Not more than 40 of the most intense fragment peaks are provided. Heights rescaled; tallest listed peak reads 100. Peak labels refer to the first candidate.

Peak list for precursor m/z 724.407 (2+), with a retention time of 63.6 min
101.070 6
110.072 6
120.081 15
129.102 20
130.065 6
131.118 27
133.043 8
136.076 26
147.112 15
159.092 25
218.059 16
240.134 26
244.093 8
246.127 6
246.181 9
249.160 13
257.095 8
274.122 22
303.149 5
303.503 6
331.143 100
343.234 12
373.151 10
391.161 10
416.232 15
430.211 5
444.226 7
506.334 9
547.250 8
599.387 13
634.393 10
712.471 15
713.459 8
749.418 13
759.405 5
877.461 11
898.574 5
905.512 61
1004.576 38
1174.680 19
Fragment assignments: {"b3": 331.143, "y8": 905.512, "y9": 1004.576, "b2": 274.122, "y1-H2O": 129.102, "y11": 1174.680, "internal-C(cam)G": 218.059, "y1": 147.112, "immonium F": 120.081, "y7-NH3^2": 416.232, "y6": 749.418, "internal-DQF": 391.161, "y5": 634.393, "y4": 506.334, "y2": 246.181, "immonium C(cam)": 133.043, "internal-DQ": 244.093, "b4": 444.226, "a2": 246.127, "immonium Q": 101.070, "a3": 303.149, "internal-C(cam)GLV": 430.211}
Best hit: IC(cam)GLVGVDQFIVK [almost certain, 99%]
Mods: carbamidomethylation on C2
Elemental formula: C66H110N16O18S
Theoretical neutral mass: 1446.7905 Da
Intensity explained: 65%
Backbone bonds with an ion: 9 of 12
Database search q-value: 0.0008
From protein: Tr-type G domain-containing protein (A0A5K4F8X9)
Organism: Schistosoma mansoni
Cleavage: one end was not made by the enzyme
Order not fixed by the main ion series: I1-C2, G6-V7, F10-I11

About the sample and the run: Source species: Schistosoma mansoni. Recorded for this sample: material: esophageal fragment; time: adult, 45 days after mouse infection. Protease for the digest: trypsin.